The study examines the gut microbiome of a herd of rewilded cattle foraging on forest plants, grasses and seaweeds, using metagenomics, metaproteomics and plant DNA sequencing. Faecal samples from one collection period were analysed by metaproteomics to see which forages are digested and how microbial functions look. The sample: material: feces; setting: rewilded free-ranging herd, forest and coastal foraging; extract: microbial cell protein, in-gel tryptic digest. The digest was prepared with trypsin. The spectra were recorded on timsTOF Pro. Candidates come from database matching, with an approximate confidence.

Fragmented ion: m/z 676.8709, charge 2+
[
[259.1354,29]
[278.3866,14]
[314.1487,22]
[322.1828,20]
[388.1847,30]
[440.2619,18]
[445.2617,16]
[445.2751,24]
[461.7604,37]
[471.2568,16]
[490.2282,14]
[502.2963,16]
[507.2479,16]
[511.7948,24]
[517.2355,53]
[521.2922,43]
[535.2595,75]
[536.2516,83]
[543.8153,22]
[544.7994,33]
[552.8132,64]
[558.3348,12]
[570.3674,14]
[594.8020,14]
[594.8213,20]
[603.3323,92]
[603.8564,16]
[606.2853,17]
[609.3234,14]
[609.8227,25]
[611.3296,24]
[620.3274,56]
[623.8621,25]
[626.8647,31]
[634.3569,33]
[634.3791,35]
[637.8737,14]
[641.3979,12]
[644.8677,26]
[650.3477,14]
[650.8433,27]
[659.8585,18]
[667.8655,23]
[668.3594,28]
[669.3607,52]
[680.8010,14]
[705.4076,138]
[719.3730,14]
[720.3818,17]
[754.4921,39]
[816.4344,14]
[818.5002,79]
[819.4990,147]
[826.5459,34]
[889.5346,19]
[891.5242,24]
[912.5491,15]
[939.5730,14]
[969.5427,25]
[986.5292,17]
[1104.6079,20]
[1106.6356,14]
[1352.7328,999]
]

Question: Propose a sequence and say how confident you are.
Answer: {"FTTNAIALAM[+15.9949]KR": 0.99}

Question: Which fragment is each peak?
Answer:
388.1847	int. TTNA
445.2617	y(8)(2+)
502.2963	y(9)(2+)
517.2355	b(5)-18
521.2922	y(4)
535.2595	b(5)
543.8153	y(10)-18(2+)
552.8132	y(10)(2+)
594.8213	y(11)-17(2+)
603.3323	y(11)(2+)
634.3791	y(5)
667.8655	precursor-18(2+)
668.3594	precursor-17(2+)
705.4076	y(6)
719.3730	b(7)
754.4921	y(7)-64
818.5002	y(7)
889.5346	y(8)
939.5730	y(9)-64
986.5292	y(9)-17
1104.6079	y(10)
1352.7328	precursor

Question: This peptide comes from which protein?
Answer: Proteasome subunit beta type-9 (PSMB9, Q3SZC2), residues 174 to 185.

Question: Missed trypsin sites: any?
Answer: 1: after K11.

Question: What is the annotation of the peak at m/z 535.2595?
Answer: The m/z 535.2595 peak is b(5), meaning the first 5 residues (FTTNA), charge 1+.

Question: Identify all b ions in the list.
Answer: b5 and b7.